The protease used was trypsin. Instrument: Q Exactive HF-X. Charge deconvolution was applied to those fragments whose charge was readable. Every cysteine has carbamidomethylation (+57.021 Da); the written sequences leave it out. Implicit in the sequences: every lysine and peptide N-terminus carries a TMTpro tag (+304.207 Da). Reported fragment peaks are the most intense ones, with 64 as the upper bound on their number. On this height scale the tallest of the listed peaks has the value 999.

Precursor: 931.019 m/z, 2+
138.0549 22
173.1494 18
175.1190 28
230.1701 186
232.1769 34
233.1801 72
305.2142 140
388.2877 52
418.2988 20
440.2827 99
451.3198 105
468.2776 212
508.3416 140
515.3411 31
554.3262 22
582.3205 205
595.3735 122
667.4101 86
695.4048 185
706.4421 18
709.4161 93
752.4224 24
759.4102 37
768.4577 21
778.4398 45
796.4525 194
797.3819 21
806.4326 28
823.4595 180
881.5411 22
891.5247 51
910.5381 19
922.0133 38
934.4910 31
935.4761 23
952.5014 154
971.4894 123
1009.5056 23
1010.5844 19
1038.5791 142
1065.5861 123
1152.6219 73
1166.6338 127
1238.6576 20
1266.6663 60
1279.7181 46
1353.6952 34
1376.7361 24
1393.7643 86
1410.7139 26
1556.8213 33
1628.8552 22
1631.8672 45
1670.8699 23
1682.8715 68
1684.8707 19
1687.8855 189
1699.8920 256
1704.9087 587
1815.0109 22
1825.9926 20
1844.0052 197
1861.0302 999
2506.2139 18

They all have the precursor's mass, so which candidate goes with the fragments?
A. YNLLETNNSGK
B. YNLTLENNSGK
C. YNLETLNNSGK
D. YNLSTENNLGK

Candidate B. Ion types: b and y; matched: 16 for A, 19 for B, 16 for C and 10 for D.

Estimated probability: 99%
Assigned peaks: {"305.21": "tag ion", "440.28": "a1", "451.32": "y1", "468.28": "b1", "508.34": "y2", "554.33": "a2", "582.32": "b2", "595.37": "y3", "667.41": "a3", "695.40": "b3", "709.42": "y4", "768.46": "a4", "778.44": "b4-H2O", "796.45": "b4", "806.43": "y5-NH3", "823.46": "y5", "891.52": "b5-H2O", "922.01": "parent-H2O 2+", "934.49": "y6-H2O", "935.48": "y6-NH3", "952.50": "y6", "1010.58": "a6", "1038.58": "b6", "1065.59": "y7", "1152.62": "b7", "1166.63": "y8", "1266.67": "b8", "1279.72": "y9", "1353.70": "b9", "1376.74": "y10-NH3", "1393.76": "y10", "1410.71": "b10", "1861.03": "parent"}